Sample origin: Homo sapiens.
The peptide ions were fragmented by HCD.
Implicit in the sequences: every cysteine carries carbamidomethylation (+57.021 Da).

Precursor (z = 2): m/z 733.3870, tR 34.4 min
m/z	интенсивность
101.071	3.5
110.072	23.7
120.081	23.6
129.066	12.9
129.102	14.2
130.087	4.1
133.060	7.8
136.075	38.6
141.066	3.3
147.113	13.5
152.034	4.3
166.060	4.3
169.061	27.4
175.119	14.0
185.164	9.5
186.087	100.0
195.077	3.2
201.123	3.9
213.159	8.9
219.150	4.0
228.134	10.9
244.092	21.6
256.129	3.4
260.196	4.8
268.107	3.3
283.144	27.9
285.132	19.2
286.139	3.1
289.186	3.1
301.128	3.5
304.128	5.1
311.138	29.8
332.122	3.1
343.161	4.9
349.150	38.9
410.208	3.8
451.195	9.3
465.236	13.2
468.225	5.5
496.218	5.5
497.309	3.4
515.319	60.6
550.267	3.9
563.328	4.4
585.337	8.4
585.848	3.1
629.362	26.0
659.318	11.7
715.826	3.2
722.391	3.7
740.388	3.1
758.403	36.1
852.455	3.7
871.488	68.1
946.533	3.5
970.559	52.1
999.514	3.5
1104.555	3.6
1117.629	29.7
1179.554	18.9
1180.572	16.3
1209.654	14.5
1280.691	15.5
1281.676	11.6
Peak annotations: [(147.113, "y1 +K"), (260.196, "y2 +I"), (515.319, "y5 +PGT"), (629.362, "y6 +N"), (758.403, "y7 +E"), (871.488, "y8 +L"), (970.559, "y9 +V"), (1117.629, "y10 +F"), (1280.691, "y11 +Y"), (186.087, "b2 +GQ"), (349.150, "b3 +Y"), (496.218, "b4 +F"), (129.102, "y1-H2O"), (130.087, "y1-NH3"), (497.309, "y5-H2O"), (740.388, "y7-H2O"), (169.061, "b2-NH3"), (332.122, "b3-NH3"), (468.225, "a4"), (185.164, "internal-VL-CO"), (213.159, "internal-VL"), (244.092, "internal-EN"), (256.129, "internal-PGT"), (283.144, "internal-YF-CO"), (311.138, "internal-YF"), (410.208, "internal-YFV"), (101.071, "imm Q"), (120.081, "imm F"), (136.075, "imm Y")]
Sequence: GQYFVLENPGTIK (confidence 0.99)
Calculated monoisotopic mass: 1464.7613 Da
Error: -1.2 ppm
Share of listed intensity explained: 72%
Species: Homo sapiens
Order not shown by the fragments: G1-Q2, P9-T11